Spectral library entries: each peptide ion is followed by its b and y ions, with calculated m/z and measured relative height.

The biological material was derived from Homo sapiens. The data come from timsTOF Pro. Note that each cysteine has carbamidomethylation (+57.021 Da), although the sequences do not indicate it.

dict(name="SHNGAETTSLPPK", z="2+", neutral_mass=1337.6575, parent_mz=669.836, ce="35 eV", data={
    339.141: (80, "b3"),
    341.218: (44, "y3"),
    467.200: (53, "b5"),
    596.242: (100, "b6"),
    697.290: (48, "b7"),
    743.430: (23, "y7"),
    872.472: (52, "y8"),
    1000.531: (67, "y10")
})

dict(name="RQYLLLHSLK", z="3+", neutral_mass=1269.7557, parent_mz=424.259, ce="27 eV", data={
    260.197: (100, "y2"),
    285.167: (44, "b2"),
    299.190: (96, "y5²⁺"),
    347.229: (53, "y3"),
    412.274: (12, "y7²⁺"),
    448.230: (88, "b3"),
    462.774: (47, "b7²⁺"),
    484.288: (12, "y4"),
    506.290: (90, "b8²⁺"),
    561.314: (78, "b4"),
    597.372: (96, "y5"),
    674.398: (83, "b5"),
    710.456: (30, "y6"),
    787.482: (56, "b6")
})

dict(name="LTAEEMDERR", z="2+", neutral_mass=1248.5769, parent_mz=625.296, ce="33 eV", data={
    415.219: (25, "b4"),
    460.263: (100, "y3"),
    544.261: (29, "b5"),
    575.290: (59, "y4"),
    706.330: (12, "y5"),
    790.329: (12, "b7"),
    835.373: (30, "y6"),
    964.415: (51, "y7"),
    1075.472: (29, "b9")
})

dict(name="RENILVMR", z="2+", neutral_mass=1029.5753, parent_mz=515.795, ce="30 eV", data={
    286.151: (40, "b2"),
    400.194: (66, "b3"),
    405.228: (26, "y3"),
    513.278: (35, "b4"),
    518.312: (30, "y4"),
    626.362: (100, "b5"),
    631.396: (67, "y5"),
    725.430: (63, "b6"),
    745.439: (53, "y6"),
    856.471: (32, "b7"),
    874.482: (48, "y7")
})

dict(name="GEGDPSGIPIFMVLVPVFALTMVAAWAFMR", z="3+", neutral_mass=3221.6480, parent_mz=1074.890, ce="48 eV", data={
    306.159: (31, "y2"),
    359.120: (54, "b4"),
    453.228: (76, "y3"),
    456.173: (31, "b5"),
    524.265: (61, "y4"),
    543.205: (26, "b6"),
    600.226: (19, "b7"),
    648.833: (17, "y11²⁺"),
    710.344: (94, "y5"),
    713.310: (91, "b8"),
    757.886: (25, "y13²⁺"),
    781.381: (47, "y6"),
    852.419: (100, "y7"),
    855.947: (8, "y15²⁺"),
    923.447: (35, "b10"),
    951.487: (33, "y8"),
    1070.515: (51, "b11"),
    1077.077: (91, "y19²⁺"),
    1082.527: (22, "y9"),
    1183.575: (30, "y10"),
    1201.556: (30, "b12"),
    1300.624: (35, "b13"),
    1512.777: (31, "b15")
})

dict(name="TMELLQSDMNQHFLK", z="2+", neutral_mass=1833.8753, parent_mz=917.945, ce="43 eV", data={
    362.138: (26, "b3"),
    475.222: (45, "b4"),
    544.324: (22, "y4"),
    588.306: (29, "b5"),
    672.383: (5, "y5"),
    716.365: (9, "b6"),
    786.426: (24, "y6"),
    803.397: (25, "b7"),
    917.466: (100, "y7"),
    918.424: (35, "b8"),
    1032.493: (18, "y8"),
    1119.525: (5, "y9"),
    1360.668: (14, "y11")
})

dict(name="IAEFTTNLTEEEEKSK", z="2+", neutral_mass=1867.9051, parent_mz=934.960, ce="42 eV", data={
    234.145: (30, "y2"),
    314.171: (55, "b3"),
    362.240: (29, "y3"),
    461.239: (50, "b4"),
    491.282: (16, "y4"),
    562.287: (46, "b5"),
    620.325: (33, "y5"),
    663.335: (21, "b6"),
    749.368: (49, "y6"),
    777.378: (21, "b7"),
    878.410: (47, "y7"),
    890.462: (29, "b8"),
    979.458: (100, "y8"),
    991.509: (5, "b9"),
    1092.542: (17, "y9"),
    1120.552: (23, "b10"),
    1206.585: (10, "y10"),
    1249.595: (20, "b11"),
    1307.633: (19, "y11"),
    1408.680: (32, "y12"),
    1507.680: (10, "b13"),
    1555.749: (23, "y13"),
    1684.791: (5, "y14")
})

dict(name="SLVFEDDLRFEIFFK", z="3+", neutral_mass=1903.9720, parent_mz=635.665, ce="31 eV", data={
    294.181: (21, "y2"),
    300.192: (18, "b3"),
    550.319: (41, "y8²⁺"),
    554.334: (18, "y4"),
    665.346: (19, "y10²⁺"),
    803.401: (100, "y12²⁺"),
    852.935: (19, "y13²⁺"),
    1214.657: (38, "y9")
})

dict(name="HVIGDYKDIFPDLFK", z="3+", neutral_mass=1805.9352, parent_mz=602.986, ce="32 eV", data={
    237.135: (54, "b2"),
    294.181: (41, "y2"),
    343.169: (62, "b6²⁺"),
    350.219: (49, "b3"),
    407.240: (24, "b4"),
    407.265: (100, "y3"),
    464.730: (55, "b8²⁺"),
    521.272: (30, "b9²⁺"),
    522.267: (57, "b5"),
    522.292: (29, "y4"),
    561.813: (55, "y9²⁺"),
    594.806: (21, "b10²⁺"),
    619.345: (36, "y5"),
    643.332: (9, "b11²⁺"),
    643.345: (49, "y10²⁺"),
    685.330: (52, "b6"),
    700.846: (20, "b12²⁺"),
    700.858: (40, "y11²⁺"),
    729.369: (27, "y12²⁺"),
    766.413: (76, "y6"),
    785.911: (22, "y13²⁺"),
    813.425: (20, "b7"),
    835.445: (68, "y14²⁺"),
    879.497: (9, "y7"),
    928.452: (20, "b8"),
    994.524: (20, "y8"),
    1041.536: (22, "b9")
})

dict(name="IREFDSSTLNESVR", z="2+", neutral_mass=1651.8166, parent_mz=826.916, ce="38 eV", data={
    270.192: (100, "b2"),
    361.219: (44, "y3"),
    399.235: (70, "b3"),
    490.262: (19, "y4"),
    604.305: (38, "y5"),
    661.330: (84, "b5"),
    818.437: (46, "y7"),
    936.442: (59, "b8"),
    992.501: (29, "y9"),
    1107.528: (29, "y10")
})

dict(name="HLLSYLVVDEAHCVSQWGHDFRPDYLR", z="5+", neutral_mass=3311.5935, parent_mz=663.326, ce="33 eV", data={
    251.150: (29, "b2"),
    364.234: (26, "b3"),
    410.227: (36, "y6²⁺"),
    413.745: (27, "b7²⁺"),
    451.266: (24, "y3"),
    483.761: (43, "y7²⁺"),
    541.275: (34, "y8²⁺"),
    609.804: (29, "y9²⁺"),
    614.330: (100, "b5"),
    638.315: (54, "y10²⁺"),
    663.346: (16, "y5"),
    727.414: (96, "b6"),
    731.355: (38, "y11²⁺"),
    769.377: (13, "b13²⁺"),
    818.911: (16, "b14²⁺"),
    826.482: (45, "b7"),
    838.900: (33, "y13²⁺"),
    862.427: (41, "b15²⁺"),
    888.434: (46, "y14²⁺"),
    925.551: (22, "b8"),
    966.516: (38, "y7"),
    968.450: (37, "y15²⁺"),
    1036.979: (38, "y16²⁺"),
    1040.578: (23, "b9"),
    1072.498: (23, "y17²⁺"),
    1137.019: (7, "y18²⁺"),
    1194.532: (15, "y19²⁺"),
    1240.657: (25, "b11"),
    1244.067: (6, "y20²⁺")
})

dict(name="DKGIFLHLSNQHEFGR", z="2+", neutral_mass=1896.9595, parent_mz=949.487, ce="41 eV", data={
    379.209: (22, "y3"),
    508.251: (38, "y4"),
    674.387: (17, "b6"),
    811.446: (69, "b7"),
    924.530: (100, "b8"),
    974.444: (84, "y8"),
    1224.587: (69, "y10"),
    1253.664: (36, "b11"),
    1337.671: (52, "y11")
})

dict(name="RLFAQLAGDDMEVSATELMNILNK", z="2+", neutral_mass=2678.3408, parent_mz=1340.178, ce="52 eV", data={
    374.240: (96, "y3"),
    487.324: (56, "y4"),
    732.407: (20, "y6"),
    845.491: (22, "y7"),
    972.526: (64, "b9"),
    1146.619: (45, "y10"),
    1347.636: (100, "b12")
})

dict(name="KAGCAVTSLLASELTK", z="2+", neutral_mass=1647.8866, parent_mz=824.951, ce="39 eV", data={
    248.160: (39, "y2"),
    257.161: (47, "b3"),
    361.245: (25, "y3"),
    417.191: (58, "b4"),
    488.229: (100, "b5"),
    577.319: (25, "y5"),
    587.297: (68, "b6"),
    648.356: (49, "y6"),
    688.345: (10, "b7"),
    761.440: (36, "y7"),
    775.377: (11, "b8"),
    874.524: (13, "y8"),
    888.461: (64, "b9"),
    1001.545: (25, "b10"),
    1062.604: (31, "y10"),
    1072.582: (21, "b11"),
    1159.614: (21, "b12"),
    1161.672: (21, "y11"),
    1288.657: (40, "b13"),
    1401.741: (12, "b14"),
    1520.799: (24, "y15")
})